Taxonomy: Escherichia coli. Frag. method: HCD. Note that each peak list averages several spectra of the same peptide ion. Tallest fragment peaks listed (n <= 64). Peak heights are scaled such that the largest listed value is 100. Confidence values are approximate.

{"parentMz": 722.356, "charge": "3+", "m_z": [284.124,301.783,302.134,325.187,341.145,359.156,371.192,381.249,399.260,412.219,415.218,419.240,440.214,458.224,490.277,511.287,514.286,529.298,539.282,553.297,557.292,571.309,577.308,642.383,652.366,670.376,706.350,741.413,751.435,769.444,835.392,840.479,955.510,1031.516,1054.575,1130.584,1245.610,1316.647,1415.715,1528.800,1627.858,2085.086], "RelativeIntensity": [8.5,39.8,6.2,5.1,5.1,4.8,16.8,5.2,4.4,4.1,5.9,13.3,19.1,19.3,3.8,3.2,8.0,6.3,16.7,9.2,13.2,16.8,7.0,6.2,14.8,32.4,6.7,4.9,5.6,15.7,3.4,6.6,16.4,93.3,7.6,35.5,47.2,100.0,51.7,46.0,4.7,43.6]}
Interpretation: VGVDSVLVADVPVEES(+79.97)APFR
How sure: 55%
Other possibilities: VGVDS(+79.97)VLVADVPVEESAPFR 45%
Species: Escherichia coli
Fragment assignments (first sequence): 670.376 (b7) | 458.224 (b5) | 440.214 (b5-H2O) | 371.192 (b4) | 539.282 (b6-H2O) | 955.510 (b10) | 769.444 (b8) | 652.366 (b7-H2O) | 419.240 (y3) | 557.292 (b6) | 284.124 (int. VDS-H2O) | 1054.575 (b11) | 840.479 (b9) | 529.298 (a6) | 642.383 (a7) | 302.134 (int. VDS) | 415.218 (int. DSVL) | 751.435 (b8-H2O) | 359.156 (int. GVDS) | 399.260 (int. SVLV) | 490.277 (y4)